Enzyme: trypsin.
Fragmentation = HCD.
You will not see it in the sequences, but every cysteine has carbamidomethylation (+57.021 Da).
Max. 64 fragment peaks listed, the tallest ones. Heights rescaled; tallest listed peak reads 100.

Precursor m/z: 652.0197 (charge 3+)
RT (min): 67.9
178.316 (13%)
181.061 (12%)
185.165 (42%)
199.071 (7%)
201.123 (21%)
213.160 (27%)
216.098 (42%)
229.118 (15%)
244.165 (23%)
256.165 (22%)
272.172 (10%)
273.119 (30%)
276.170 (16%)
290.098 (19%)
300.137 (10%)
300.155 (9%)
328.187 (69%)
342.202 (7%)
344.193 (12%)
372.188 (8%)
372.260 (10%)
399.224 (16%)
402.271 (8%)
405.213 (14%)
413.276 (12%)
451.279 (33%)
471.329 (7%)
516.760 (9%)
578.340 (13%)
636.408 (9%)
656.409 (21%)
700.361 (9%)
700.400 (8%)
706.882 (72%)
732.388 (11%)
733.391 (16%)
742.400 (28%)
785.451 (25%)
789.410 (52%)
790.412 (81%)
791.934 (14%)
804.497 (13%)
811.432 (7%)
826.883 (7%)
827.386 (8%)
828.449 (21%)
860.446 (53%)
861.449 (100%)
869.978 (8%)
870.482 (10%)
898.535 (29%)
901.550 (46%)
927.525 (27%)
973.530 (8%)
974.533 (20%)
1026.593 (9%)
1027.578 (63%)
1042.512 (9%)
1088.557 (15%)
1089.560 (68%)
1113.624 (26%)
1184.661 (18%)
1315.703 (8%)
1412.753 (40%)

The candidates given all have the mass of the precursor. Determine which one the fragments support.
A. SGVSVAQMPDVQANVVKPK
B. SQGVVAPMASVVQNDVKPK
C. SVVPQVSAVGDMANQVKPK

It's B: SQGVVAPMASVVQNDVKPK. Number of matched b and y ions: 3 for A, 18 for B and 3 for C.

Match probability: 0.99
Peak annotations:
199.071 → b2-NH3
216.098 → b2
244.165 → y2
256.165 → int. GVV
273.119 → b3
300.137 → int. APM
344.193 → a4
372.188 → b4
372.260 → y3
471.329 → y4
700.400 → y6
706.882 → y13++
733.391 → y14-H2O++
742.400 → y14++
791.934 → y15++
811.432 → y7-NH3
828.449 → y7
869.978 → y17++
870.482 → y17++ M+1
927.525 → y8
1026.593 → y9
1113.624 → y10
1184.661 → y11
1315.703 → y12
1412.753 → y13
Another precursor seems to contribute: VLDIAGGTGDLAAK [z=2] - b2 213.160, b3 328.187, y4 402.271, y8 732.388, y9 789.410, y10 860.446, y11 973.530, y12 1088.557